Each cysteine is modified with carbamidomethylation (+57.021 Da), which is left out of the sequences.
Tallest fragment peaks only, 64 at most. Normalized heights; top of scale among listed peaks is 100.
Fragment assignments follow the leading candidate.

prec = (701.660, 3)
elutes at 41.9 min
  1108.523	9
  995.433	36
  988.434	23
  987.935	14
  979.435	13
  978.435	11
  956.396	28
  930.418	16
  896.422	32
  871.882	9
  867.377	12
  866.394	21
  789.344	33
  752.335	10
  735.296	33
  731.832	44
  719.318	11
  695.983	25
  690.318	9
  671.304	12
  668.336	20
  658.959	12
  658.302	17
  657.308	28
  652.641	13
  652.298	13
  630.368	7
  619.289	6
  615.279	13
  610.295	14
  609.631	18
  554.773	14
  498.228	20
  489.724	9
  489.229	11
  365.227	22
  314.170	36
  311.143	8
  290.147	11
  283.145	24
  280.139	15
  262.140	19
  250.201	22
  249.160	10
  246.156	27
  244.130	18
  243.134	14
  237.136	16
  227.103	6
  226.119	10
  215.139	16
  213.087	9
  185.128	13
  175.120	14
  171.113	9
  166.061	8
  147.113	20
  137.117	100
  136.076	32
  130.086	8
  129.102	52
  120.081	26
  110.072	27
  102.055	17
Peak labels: 147.113 (y(1)), 262.140 (y(2)), 719.318 (y(6)), 866.394 (y(7)), 995.433 (y(8)), 930.418 (y(15)(2+)), 987.935 (y(16)(2+)), 658.959 (y(16)(3+)), 244.130 (b(2)), 752.335 (b(6)), 498.228 (b(8)(2+)), 1108.523 (b(9)), 554.773 (b(9)(2+)), 619.289 (b(10)(2+)), 871.882 (b(14)(2+)), 129.102 (y(1)-18), 130.086 (y(1)-17), 731.832 (y(12)-18(2+)), 979.435 (y(16)-17(2+)), 226.119 (b(2)-18), 227.103 (b(2)-17), 735.296 (b(6)-17), 978.435 (b(8)-17), 489.229 (b(8)-18(2+)), 489.724 (b(8)-17(2+)), 610.295 (b(10)-18(2+)), 695.983 (p-17(3+)), 102.055 (Imm-E), 110.072 (Imm-H), 120.081 (Imm-F), 988.434 (y(16)(2+) M+1)
Interpretation: KN[+0.9840]NHQEDKIEFDNEVDK
Match confidence: 45%
Other possibilities: KNN[+0.9840]HQEDKIEFDNEVDK [25%]; KNNHQ[+0.9840]EDKIEFDNEVDK [25%]
The doubt is over which residue is modified.
From protein: Receptor-type tyrosine-protein phosphatase C (PTPRC, P08575)
Location: 1238-1254
Organism: Homo sapiens

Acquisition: The origin of the sample is Homo sapiens. Recorded for this sample: material: formalin-fixed paraffin-embedded tumor tissue; clinical group: diffuse large B-cell lymphoma; mixed: patient tumor and super-SILAC cell line standard; extract: tryptic peptides, strong anion exchange fractionation. The proteins were cleaved with trypsin. The spectra were recorded with HCD fragmentation.